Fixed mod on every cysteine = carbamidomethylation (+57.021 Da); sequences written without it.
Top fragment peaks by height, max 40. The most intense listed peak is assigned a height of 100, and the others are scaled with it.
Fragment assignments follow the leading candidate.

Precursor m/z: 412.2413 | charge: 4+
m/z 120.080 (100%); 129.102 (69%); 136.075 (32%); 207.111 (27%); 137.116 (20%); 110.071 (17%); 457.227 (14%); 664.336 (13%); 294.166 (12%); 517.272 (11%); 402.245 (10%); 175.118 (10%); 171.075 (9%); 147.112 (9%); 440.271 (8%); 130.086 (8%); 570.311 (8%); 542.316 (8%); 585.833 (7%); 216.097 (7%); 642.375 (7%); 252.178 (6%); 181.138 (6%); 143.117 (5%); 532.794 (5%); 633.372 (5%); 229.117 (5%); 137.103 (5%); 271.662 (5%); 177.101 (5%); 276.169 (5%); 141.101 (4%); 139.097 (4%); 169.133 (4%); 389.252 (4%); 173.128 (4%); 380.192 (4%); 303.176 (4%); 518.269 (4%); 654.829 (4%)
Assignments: y1 147.112 | y3 389.252 | y7 2+ 440.271 | y9 2+ 542.316 | y10 2+ 585.833 | y11 2+ 642.375 | y1-H2O 129.102 | y1-NH3 130.086 | y11-H2O 2+ 633.372 | a2 207.111 | imm. F 120.080
Proposed peptide: SFKLSGFSFKKNKK
Certainty: 0.90
Molecular formula: C78H124N20O19
Mass error: +0.6 ppm
Explained intensity: 51%
Protein: Myristoylated alanine-rich C-kinase substrate (MARCKS, P29966)
Protein positions: 163-176
Observed mass: 1644.936 Da
Order taken from the database: S1-K3, G6-F7, S8-K11, N12-K13

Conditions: The sample was taken from Homo sapiens. The data were collected using HCD fragmentation.